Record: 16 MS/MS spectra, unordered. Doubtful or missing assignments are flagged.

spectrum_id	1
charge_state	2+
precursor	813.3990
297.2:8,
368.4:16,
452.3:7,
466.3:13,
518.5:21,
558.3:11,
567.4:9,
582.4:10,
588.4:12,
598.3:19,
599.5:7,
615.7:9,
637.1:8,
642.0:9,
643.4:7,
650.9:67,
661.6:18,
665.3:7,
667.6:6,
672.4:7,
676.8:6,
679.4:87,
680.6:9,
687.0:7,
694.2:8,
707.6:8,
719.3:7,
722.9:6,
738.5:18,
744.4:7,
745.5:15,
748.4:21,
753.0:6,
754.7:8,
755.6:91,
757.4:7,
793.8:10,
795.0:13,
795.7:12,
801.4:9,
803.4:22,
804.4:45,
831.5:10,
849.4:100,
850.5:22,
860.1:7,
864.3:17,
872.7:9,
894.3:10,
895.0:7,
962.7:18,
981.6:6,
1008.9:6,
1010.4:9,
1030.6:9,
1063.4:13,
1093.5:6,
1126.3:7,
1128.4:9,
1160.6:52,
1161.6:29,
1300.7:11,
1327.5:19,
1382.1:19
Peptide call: GGLAS[Phospho]PTLSPFGGSGIK (almost certain)
Molecular formula: C69H113N18O25P; Backbone bonds with an ion: 8 of 16; Neutral mass: 1624.783 Da
What each peak is: y6 518.5; y7 665.3; y9 849.4; y10 962.7; y11 1063.4; y12 1160.6; y13 1327.5; b5 466.3; b9 864.3; y8-H2O 744.4; y9-H2O 831.5; y14-H3PO4 1300.7; y14-H3PO4^2 650.9; y15-H3PO4^2 707.6; b8-H3PO4 679.4; b11-H3PO4 1010.4; parent-H2O^2 804.4; b8-H3PO4 isotope 680.6; y9 isotope 850.5; y12 isotope 1161.6

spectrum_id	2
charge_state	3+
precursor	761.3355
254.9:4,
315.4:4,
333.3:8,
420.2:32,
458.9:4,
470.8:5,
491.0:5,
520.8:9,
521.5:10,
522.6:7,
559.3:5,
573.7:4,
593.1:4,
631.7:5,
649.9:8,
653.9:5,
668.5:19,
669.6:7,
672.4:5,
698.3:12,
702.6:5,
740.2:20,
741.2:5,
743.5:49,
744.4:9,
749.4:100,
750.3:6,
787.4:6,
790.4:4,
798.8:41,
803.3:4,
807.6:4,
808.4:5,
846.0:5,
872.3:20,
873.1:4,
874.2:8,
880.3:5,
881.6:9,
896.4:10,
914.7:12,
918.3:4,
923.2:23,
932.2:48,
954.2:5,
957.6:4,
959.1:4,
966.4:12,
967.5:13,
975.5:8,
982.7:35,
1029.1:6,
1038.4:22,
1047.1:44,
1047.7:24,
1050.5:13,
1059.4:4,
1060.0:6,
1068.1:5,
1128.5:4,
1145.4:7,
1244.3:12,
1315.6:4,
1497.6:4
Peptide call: [Acetyl]-M[Oxidation]ETATS[Phospho]EAGEVASLVFTSWK (about even) / [Acetyl]-M[Oxidation]ETAT[Phospho]SEAGEVASLVFTSWK (less likely) / [Acetyl]-M[Oxidation]ET[Phospho]ATSEAGEVASLVFTSWK (less likely)
Neutral mass: 2280.985 Da
What each peak is for the first candidate: y2 333.3; y4 521.5; y5 668.5; y8 967.5; y9 1038.4; y13^2 698.3; y15^2 846.0; y16^2 896.4; y18^2 982.7; y19^2 1047.1; b4 491.0; b8 959.1; b10 1145.4; b11 1244.3; b12 1315.6; b16^2 881.6; b18^2 975.5; b7-H3PO4 790.4; b9-H3PO4 918.3; b14-H2O 1497.6; b15-H2O^2 798.8; b16-H2O^2 872.3; b18-H2O^2 966.4; b19-H2O^2 1059.4; y3 or b3 420.2; b14-H2O^2 or y6-H2O 749.4; b17-H2O^2 or y17-H2O^2 923.2; y17^2 or b17^2 932.2; y5 isotope 669.6

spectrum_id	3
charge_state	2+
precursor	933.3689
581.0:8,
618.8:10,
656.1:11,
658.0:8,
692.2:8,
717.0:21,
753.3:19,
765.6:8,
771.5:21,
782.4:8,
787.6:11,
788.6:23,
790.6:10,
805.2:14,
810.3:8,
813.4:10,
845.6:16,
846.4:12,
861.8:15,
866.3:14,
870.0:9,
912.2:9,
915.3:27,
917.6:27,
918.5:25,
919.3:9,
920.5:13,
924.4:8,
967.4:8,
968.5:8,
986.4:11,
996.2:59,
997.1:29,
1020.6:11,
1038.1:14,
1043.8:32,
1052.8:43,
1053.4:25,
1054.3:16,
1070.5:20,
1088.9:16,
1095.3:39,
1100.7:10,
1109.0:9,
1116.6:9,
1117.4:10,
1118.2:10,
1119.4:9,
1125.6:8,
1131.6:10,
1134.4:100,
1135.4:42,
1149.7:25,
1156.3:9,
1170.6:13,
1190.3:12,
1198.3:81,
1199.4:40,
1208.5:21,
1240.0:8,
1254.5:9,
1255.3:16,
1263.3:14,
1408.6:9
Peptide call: TADGLSLLGSAYGS[Phospho]DDDE (highly likely)
Molecular formula: C73H113N18O37P; Backbone bonds with an ion: 6 of 17; Neutral mass: 1864.723 Da
What each peak is: y6 717.0; y9 1038.1; y10 1095.3; y11 1208.5; y13 1408.6; b8 771.5; b11 986.4; b12 1149.7; y7-H3PO4 782.4; b8-H2O 753.3; b11-H2O 968.5; b12-H2O 1131.6; parent-H2O^2 924.4

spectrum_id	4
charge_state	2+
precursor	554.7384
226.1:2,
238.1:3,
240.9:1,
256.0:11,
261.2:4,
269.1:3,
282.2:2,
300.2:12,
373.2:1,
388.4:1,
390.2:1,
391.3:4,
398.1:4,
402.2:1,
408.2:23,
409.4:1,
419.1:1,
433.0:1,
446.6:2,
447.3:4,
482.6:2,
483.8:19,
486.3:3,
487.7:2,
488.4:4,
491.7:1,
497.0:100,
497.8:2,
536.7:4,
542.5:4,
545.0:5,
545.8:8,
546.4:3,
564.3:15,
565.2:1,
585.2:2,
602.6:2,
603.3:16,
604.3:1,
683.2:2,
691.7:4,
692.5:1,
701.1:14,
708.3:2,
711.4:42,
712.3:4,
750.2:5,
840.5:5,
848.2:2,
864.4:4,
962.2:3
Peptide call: S[Phospho]TEFGVFNK (more likely than not) / ST[Phospho]EFGVFNK (less likely)
Neutral mass: 1107.462 Da
What each peak is for the first candidate: y2 261.2; y3 408.2; y5 564.3; y6 711.4; y7 840.5; b2 269.1; b3 398.1; b4 545.0; b6 701.1; b7 848.2; b8 962.2; b3-H3PO4 300.2; b4-H3PO4 447.3; b6-H3PO4 603.3; b6-H2O 683.2; b7-H3PO4 750.2; b8-H3PO4 864.4; parent-H2O^2 545.8; y3 isotope 409.4; y5 isotope 565.2; b6-H3PO4 isotope 604.3; y6 isotope 712.3

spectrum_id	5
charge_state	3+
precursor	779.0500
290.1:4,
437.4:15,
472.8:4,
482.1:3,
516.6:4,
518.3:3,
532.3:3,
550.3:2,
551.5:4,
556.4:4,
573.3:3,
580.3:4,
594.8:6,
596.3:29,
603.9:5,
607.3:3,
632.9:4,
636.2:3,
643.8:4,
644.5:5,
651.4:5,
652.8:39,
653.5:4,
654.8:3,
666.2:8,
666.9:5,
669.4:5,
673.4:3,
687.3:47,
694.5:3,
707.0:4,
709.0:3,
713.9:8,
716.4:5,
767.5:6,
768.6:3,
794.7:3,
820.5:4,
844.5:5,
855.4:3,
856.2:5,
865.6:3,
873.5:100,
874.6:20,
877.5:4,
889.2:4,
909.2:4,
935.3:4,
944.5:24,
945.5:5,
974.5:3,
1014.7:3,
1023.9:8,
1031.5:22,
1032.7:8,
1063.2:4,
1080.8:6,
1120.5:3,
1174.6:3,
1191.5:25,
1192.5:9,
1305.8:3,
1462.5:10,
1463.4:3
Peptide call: LPS[Phospho]SAAAAQDAGALSAPLLM[Oxidation]LDR (about even) / LPSS[Phospho]AAAAQDAGALSAPLLM[Oxidation]LDR (less likely)
Neutral mass: 2334.128 Da
What each peak is for the first candidate: y2 290.1; y4 550.3; y7 873.5; y7^2 437.4; y8 944.5; y8^2 472.8; y9 1031.5; b6 607.3; b12 1120.5; b13 1191.5; b13^2 596.3; b14^2 652.8; b16 1462.5; y7-H2O 855.4; b7-H3PO4 580.3; b8-H3PO4 651.4; b14-H3PO4^2 603.9; b14-H2O^2 643.8; b15-H2O^2 687.3; b19-H3PO4^2 844.5; y7 isotope 874.6; y8 isotope 945.5; y9 isotope 1032.7; b13 isotope 1192.5; b16 isotope 1463.4

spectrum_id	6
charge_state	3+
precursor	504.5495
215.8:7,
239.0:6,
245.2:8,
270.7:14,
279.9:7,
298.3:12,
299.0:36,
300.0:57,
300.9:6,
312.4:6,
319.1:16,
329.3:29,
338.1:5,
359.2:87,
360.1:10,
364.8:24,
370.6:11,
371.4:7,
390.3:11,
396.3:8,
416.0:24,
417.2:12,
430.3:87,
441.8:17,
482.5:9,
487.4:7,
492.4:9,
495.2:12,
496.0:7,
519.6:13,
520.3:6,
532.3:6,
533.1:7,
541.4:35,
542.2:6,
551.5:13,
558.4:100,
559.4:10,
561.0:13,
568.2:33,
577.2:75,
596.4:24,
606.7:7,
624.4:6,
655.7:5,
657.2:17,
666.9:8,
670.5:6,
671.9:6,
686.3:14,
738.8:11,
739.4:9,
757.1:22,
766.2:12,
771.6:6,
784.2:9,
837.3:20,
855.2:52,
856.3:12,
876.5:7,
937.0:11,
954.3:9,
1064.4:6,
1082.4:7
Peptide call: EAS[Phospho]SDDVAVQAPSR (about even) / EASS[Phospho]DDVAVQAPSR (about even)
Neutral mass: 1510.627 Da
What each peak is for the first candidate: y3 359.2; y4 430.3; y4^2 215.8; y5 558.4; y5^2 279.9; y6 657.2; y6^2 329.3; y7^2 364.8; b7 784.2; b8 855.2; b9 954.3; b10 1082.4; b11^2 577.2; y2-NH3 245.2; y10-H2O^2 520.3; b7-H3PO4 686.3; b7-H2O 766.2; b8-H2O 837.3; b10-H2O 1064.4; b11-H2O^2 568.2; b10^2 or y5-NH3 541.4; y3 isotope 360.1; y5 isotope 559.4; b8 isotope 856.3

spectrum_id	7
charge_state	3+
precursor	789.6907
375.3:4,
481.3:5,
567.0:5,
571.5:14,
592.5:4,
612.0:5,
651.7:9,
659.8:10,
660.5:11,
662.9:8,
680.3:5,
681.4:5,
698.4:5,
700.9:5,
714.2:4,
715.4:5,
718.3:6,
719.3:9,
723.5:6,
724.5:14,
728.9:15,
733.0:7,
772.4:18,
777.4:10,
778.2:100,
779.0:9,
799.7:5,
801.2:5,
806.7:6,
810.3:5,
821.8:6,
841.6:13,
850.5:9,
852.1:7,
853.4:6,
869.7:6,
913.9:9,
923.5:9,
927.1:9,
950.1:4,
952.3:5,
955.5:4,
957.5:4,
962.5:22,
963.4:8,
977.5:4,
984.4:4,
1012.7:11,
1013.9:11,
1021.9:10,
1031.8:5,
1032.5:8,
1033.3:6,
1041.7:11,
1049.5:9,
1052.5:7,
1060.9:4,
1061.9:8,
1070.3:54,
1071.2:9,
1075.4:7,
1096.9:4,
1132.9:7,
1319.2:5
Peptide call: NNGGTANS[Phospho]PRPNALANS[Phospho]PVSLR (highly likely) / NNGGTANSPRPNALANS[Phospho]PVS[Phospho]LR (less likely)
Molecular formula: C90H153N33O38P2; Backbone bonds with an ion: 8 of 21; Neutral mass: 2366.050 Da
What each peak is for the first candidate: y3 375.3; y5 571.5; y8 923.5; y12^2 659.8; y16^2 927.1; y17^2 962.5; y19^2 1041.7; y20^2 1070.3; b10 1049.5; b8-H3PO4 698.4; b8-H2O or y14-NH3^2 778.2; b10-NH3 or y19-H2O^2 1032.5

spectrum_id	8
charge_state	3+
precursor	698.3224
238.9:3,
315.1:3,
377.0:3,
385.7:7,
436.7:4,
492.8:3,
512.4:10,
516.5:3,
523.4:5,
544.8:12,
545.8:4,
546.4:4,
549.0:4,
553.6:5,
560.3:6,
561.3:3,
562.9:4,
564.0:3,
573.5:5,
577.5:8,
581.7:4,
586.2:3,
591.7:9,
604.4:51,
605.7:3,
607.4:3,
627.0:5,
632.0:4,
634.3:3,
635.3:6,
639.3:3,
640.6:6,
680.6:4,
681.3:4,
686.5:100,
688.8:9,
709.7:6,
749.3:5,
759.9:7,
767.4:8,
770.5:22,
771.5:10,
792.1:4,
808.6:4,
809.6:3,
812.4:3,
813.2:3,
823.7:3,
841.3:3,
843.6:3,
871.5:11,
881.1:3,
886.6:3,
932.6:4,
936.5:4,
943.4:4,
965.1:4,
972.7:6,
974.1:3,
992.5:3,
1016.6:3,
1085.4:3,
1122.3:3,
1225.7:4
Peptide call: GS[Phospho]EGGVTHSSAATTPLTSGPAK (more likely than not) / GSEGGVTHSS[Phospho]AATTPLTSGPAK (less likely) / GSEGGVTHS[Phospho]SAATTPLTSGPAK (less likely)
Neutral mass: 2091.945 Da
What each peak is for the first candidate: y3 315.1; y6 560.3; y8 770.5; y9 871.5; y10 972.7; b16^2 767.4; b21^2 974.1; b12-H3PO4^2 512.4; b13-H3PO4^2 562.9; b14-H3PO4 1225.7; b18-H3PO4^2 812.4; y8 isotope 771.5

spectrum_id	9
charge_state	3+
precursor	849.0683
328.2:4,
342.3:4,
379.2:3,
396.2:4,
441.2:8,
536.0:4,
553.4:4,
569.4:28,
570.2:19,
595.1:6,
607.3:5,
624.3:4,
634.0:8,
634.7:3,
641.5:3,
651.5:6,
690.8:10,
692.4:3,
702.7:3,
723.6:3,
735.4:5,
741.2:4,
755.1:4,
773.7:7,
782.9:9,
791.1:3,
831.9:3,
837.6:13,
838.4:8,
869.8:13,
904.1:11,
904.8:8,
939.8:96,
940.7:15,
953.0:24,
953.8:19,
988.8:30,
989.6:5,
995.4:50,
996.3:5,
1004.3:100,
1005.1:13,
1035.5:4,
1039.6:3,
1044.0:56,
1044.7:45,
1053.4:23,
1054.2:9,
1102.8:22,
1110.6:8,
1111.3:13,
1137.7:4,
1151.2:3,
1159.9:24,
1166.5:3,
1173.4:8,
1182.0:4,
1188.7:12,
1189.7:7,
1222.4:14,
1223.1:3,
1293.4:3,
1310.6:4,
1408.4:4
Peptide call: LNNVEAS[Phospho]DDQLEPEELAGLRPR (almost certain)
Molecular formula: C103H170N31O42P; Backbone bonds with an ion: 9 of 21; Neutral mass: 2544.183 Da
What each peak is: y10^2 569.4; y11^2 634.0; y12^2 690.8; y15^2 869.8; y16^2 953.0; y17^2 988.8; y19^2 1102.8; y20^2 1159.9; b3 342.3; b4 441.2; b10 1166.5; b12 1408.4; y6-H2O 651.5; y16-H3PO4^2 904.1; y17-H3PO4^2 939.8; y18-H3PO4^2 1004.3; y18-H2O^2 1044.0; y20-H3PO4^2 1110.6; b6-NH3 624.3; b12-H3PO4 1310.6; y18^2 or y19-H3PO4^2 1053.4

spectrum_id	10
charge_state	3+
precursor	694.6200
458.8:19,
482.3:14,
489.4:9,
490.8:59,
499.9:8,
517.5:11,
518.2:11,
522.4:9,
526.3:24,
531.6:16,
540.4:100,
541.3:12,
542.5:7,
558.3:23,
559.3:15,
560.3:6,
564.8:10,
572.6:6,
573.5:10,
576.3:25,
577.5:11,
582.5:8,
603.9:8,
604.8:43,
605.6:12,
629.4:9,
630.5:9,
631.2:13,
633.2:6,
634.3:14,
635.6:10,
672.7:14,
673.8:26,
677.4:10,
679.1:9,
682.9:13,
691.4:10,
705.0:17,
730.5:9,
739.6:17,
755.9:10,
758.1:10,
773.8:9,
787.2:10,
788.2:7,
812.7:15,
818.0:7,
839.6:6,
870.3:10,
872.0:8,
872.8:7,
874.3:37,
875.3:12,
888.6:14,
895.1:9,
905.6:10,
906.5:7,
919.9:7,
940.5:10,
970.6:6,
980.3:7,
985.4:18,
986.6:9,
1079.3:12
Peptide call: [Acetyl]-AQTHHTM[Oxidation]DVESLSSS[Phospho]EGK (about even) / [Acetyl]-AQTHHTM[Oxidation]DVESLS[Phospho]SSEGK (less likely) / [Acetyl]-AQTHHTM[Oxidation]DVESLSS[Phospho]SEGK (less likely)
Neutral mass: 2080.838 Da
What each peak is for the first candidate: y4 499.9; y7 787.2; y8 874.3; y12^2 682.9; y15^2 870.3; b8 980.3; b8^2 490.8; b9 1079.3; b9^2 540.4; b10^2 604.8; b12^2 705.0; y16-H3PO4^2 872.0

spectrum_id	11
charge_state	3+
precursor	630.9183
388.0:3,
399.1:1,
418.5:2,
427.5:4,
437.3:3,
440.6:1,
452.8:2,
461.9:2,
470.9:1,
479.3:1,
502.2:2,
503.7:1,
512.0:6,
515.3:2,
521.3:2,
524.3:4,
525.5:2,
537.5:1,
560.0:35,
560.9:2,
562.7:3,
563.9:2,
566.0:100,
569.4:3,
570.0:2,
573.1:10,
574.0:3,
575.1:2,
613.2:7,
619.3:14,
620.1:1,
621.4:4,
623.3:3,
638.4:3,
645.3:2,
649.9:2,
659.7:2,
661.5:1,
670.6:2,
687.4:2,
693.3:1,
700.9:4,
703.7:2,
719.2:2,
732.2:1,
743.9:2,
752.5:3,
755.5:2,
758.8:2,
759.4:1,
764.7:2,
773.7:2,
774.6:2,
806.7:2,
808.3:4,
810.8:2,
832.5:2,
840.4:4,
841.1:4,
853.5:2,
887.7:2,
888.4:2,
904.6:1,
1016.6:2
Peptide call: IYSRS[Phospho]PSS[Phospho]TNNSFDR (less likely) / IYS[Phospho]RS[Phospho]PSSTNNSFDR (less likely) / IYS[Phospho]RSPSS[Phospho]TNNSFDR (less likely) / IYSRS[Phospho]PS[Phospho]STNNSFDR (less likely)
Neutral mass: 1889.733 Da
What each peak is for the first candidate: y3 437.3; y4 524.3; y5 638.4; y8-H3PO4^2 461.9; y14-H3PO4^2 840.4; b9-H3PO4^2 521.3

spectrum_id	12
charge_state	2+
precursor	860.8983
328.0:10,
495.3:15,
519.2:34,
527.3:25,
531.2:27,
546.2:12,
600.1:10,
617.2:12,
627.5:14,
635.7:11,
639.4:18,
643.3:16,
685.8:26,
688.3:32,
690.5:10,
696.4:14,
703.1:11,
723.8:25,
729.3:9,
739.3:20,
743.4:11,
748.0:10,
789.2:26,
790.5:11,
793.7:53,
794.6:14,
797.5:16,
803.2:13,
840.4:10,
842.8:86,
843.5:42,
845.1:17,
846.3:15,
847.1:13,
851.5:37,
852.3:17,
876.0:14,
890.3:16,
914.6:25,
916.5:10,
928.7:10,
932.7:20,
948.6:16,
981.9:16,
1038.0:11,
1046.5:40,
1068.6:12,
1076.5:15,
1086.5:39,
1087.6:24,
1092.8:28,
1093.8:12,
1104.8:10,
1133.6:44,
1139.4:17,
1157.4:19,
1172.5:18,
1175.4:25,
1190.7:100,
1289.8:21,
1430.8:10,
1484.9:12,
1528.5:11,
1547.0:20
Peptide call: SGVSTVGSGLSTAAS[Phospho]GFR (almost certain)
Molecular formula: C68H114N21O29P; Backbone bonds with an ion: 10 of 17; Neutral mass: 1719.782 Da
What each peak is: y4 546.2; y5 617.2; y6 688.3; y9^2 495.3; y10 1046.5; y11 1133.6; y12 1190.7; y13 1289.8; b6 531.2; b11 932.7; b13 1104.8; b17 1547.0; y5-H3PO4 519.2; y10-H3PO4 948.6; y12-H3PO4 1092.8; b11-H2O 914.6; b13-H2O 1086.5; y7 or y16^2 789.2; parent-H2O^2 851.5; b13-H2O isotope 1087.6; y12-H3PO4 isotope 1093.8

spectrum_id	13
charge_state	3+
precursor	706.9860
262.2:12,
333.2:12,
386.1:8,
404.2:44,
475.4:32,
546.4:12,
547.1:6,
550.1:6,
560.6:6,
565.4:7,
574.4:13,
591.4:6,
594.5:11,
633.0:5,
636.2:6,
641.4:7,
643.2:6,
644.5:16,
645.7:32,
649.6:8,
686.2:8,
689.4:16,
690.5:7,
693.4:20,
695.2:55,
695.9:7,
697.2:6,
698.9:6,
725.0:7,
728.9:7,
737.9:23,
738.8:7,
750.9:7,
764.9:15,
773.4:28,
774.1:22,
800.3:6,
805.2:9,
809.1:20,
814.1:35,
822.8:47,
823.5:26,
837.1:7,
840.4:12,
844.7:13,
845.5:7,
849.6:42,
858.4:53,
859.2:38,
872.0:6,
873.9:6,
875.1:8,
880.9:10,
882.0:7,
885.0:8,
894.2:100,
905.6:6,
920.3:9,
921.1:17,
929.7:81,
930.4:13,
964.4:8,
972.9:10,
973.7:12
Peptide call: AS[Phospho]GFRSSDDADTLAAVAAASR (about even) / ASGFRSSDDADT[Phospho]LAAVAAASR (less likely) / ASGFRS[Phospho]SDDADTLAAVAAASR (less likely) / ASGFRSS[Phospho]DDADTLAAVAAASR (less likely)
Neutral mass: 2117.936 Da
What each peak is for the first candidate: y2 262.2; y3 333.2; y4 404.2; y5 475.4; y6 574.4; b6 686.2; b14^2 737.9; b16^2 822.8; b17^2 858.4; b18^2 894.2; b19^2 929.7; b20^2 972.9; b9-H3PO4 905.6; b11-H3PO4^2 546.4; b13-H2O^2 693.4; b16-H2O^2 814.1; b17-H2O^2 849.6; b18-H2O^2 885.0; y7 or b12^2 645.7; b7 or b15^2 773.4

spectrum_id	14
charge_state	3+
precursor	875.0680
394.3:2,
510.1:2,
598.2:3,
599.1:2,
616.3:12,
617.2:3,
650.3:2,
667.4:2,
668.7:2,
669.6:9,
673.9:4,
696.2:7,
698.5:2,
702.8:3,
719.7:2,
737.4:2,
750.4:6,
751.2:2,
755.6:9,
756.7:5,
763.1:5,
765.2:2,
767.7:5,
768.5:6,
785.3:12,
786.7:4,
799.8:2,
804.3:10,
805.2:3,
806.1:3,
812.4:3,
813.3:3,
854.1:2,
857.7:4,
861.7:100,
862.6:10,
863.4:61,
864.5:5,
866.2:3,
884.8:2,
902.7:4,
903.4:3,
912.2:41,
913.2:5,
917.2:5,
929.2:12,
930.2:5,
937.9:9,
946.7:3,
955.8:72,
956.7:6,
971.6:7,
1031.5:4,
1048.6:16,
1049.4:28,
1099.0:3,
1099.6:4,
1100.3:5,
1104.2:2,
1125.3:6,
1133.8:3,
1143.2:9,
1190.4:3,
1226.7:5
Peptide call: TAS[Phospho]STWSTPDGDASAHPTVITIAEK (about even) / TASS[Phospho]TWSTPDGDASAHPTVITIAEK (less likely) / T[Phospho]ASSTWSTPDGDASAHPTVITIAEK (less likely)
Neutral mass: 2622.182 Da
What each peak is for the first candidate: y9 971.6; y13^2 669.6; y15^2 755.6; y17^2 861.7; y18^2 912.2; y19^2 955.8; y20^2 1048.6; y21^2 1099.0; y23-H3PO4^3 785.3; b6-H3PO4 616.3; b6-H2O 696.2; b8-H3PO4 804.3; b14-H3PO4^2 673.9; b6-H3PO4 isotope 617.2; b8-H3PO4 isotope 805.2

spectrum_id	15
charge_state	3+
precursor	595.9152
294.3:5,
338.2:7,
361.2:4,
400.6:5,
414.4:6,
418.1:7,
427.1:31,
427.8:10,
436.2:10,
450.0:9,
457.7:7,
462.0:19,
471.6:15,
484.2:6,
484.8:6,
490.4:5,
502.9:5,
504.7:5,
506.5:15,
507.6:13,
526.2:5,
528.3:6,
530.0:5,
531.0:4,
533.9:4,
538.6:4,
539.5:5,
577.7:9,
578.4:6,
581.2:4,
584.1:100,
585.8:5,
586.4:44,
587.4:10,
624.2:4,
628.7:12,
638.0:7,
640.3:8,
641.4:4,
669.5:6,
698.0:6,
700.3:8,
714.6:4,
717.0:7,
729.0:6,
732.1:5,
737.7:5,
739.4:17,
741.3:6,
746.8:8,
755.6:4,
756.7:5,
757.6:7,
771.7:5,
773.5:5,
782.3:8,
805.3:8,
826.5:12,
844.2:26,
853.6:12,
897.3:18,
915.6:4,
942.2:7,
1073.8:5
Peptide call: TGS[Phospho]SDANSAASGTSAFFK (less likely) / T[Phospho]GSSDANSAASGTSAFFK (less likely) / TGSS[Phospho]DANSAASGTSAFFK (less likely)
Neutral mass: 1784.724 Da
What each peak is for the first candidate: y6 700.3; y8 844.2; b9^2 436.2; b10 942.2; b10^2 471.6; b16^2 746.8; y9-H2O 897.3; b9-H2O^2 427.1; b14-H2O^2 628.7; b15-H3PO4^2 624.2

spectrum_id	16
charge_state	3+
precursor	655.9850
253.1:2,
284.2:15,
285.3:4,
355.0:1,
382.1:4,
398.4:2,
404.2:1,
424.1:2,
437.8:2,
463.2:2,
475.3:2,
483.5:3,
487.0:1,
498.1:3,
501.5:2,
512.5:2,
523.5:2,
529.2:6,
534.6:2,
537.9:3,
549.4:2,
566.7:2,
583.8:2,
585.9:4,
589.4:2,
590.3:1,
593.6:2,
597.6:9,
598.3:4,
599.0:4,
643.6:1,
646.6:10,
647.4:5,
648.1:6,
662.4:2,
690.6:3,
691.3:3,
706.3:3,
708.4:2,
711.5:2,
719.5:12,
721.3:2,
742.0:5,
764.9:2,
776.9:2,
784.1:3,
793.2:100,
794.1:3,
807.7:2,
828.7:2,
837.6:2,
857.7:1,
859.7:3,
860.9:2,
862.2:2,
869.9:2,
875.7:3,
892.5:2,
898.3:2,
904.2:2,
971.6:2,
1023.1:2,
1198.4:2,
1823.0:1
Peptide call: T[Phospho]AEFGGNSSSAAVRPLPPK (almost certain)
Molecular formula: C82H133N24O30P; Backbone bonds with an ion: 4 of 18; Neutral mass: 1964.933 Da
What each peak is: y13^2 662.4; y14^2 691.3; y15^2 719.5; y16^2 793.2; b3 382.1; b4 529.2; y8-H2O 859.7; y16-H2O^2 784.1; b3-H3PO4 284.2

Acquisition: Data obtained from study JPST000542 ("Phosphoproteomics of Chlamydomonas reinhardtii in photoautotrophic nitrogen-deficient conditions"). The study asks which phosphorylation events depend on the kinase TAR1 in Chlamydomonas reinhardtii under photoautotrophic nitrogen-deficient conditions with air containing 5% CO2. Wild type, the tar1-1 mutant and a third line (C1, probably a complemented line) were sampled at 0, 0.5 and 6 h, with four replicates each, for phosphoproteomics. For digestion, trypsin was used. Mass spectrometer: LTQ Orbitrap. The fragment scans are low resolution (about ±0.5 m/z).